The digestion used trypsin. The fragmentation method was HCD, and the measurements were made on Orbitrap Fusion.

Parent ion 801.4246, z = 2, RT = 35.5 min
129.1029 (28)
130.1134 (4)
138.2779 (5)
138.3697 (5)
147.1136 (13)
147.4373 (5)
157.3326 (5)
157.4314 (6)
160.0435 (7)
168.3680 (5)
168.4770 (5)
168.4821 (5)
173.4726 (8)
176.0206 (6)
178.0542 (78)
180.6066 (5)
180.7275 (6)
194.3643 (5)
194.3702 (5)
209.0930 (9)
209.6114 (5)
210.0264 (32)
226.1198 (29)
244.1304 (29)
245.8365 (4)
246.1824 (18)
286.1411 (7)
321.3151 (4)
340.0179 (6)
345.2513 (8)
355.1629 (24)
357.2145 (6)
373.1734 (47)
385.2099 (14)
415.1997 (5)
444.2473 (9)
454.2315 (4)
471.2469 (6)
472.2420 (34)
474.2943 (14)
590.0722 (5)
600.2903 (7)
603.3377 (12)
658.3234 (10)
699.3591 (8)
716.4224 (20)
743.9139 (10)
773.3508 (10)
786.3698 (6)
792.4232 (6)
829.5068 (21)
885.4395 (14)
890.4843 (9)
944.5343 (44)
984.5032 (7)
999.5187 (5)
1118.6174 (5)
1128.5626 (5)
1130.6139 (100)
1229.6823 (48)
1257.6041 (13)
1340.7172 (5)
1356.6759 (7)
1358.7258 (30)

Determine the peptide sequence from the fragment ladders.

Precursor: m/z 801.4246; charge: 2+; neutral mass: 1600.835 Da.

Reading the y ions from the C-terminus, with water plus a proton (19.018) as the start:
y1 147.1136: +128.0958 = K
y2 246.1824: +99.0688 = V
y3 345.2513: +99.0689 = V
y4 474.2943: +129.0430 = E
y5 603.3377: +129.0434 = E
y6 716.4224: +113.0847 = L/I
y7 829.5068: +113.0844 = L/I
y8 944.5343: +115.0275 = D
y9 1130.6139: +186.0796 = W
y10 1229.6823: +99.0684 = V
y11 1358.7258: +129.0435 = E
Difference between MH+ and the last y ion: 243.12 = perhaps D + K, or G + W, or R + S (order unknown)

b ladder from the N-terminus, baseline proton = 1.007:
b2 244.1304: +243.1231 = perhaps D + K, or R + S (order unknown)
b3 373.1734: +129.0430 = E
b4 472.2420: +99.0686 = V
b5 658.3234: +186.0814 = W
b6 773.3508: +115.0274 = D
b8 999.5187: +226.1679 = maybe L/I + L/I
b9 1128.5626: +129.0439 = E
b10 1257.6041: +129.0415 = E
b11 1356.6759: +99.0718 = V
Going from the last b ion to the whole peptide (MH+ minus water): 227.16 = perhaps A + R, or K + V (order unknown)

Combined: <243.1231>EVWDLLEEVVK. These steps give only the mass of each gap. Each L may be isoleucine.

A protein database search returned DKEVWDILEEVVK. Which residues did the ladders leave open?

DK accounts for the 243.1231 gap (calc. 243.122).
Its calculated mass is 1600.835 Da, and the precursor gives 1600.835.

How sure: very high
Fragment matches: [(147.1136, "y1"), (246.1824, "y2"), (345.2513, "y3"), (474.2943, "y4"), (603.3377, "y5"), (716.4224, "y6"), (829.5068, "y7"), (944.5343, "y8"), (1130.6139, "y9"), (1229.6823, "y10"), (1358.7258, "y11"), (743.9139, "y12 2+"), (244.1304, "b2"), (373.1734, "b3"), (472.2420, "b4"), (658.3234, "b5"), (773.3508, "b6"), (999.5187, "b8"), (1128.5626, "b9"), (1257.6041, "b10"), (1356.6759, "b11"), (129.1029, "y1-H2O"), (1340.7172, "y11-H2O"), (226.1198, "b2-H2O"), (355.1629, "b3-H2O"), (454.2315, "b4-H2O"), (444.2473, "a4"), (792.4232, "prec-H2O 2+"), (357.2145, "int(KEV)"), (415.1997, "int(EVW)"), (471.2469, "int(DILE)")]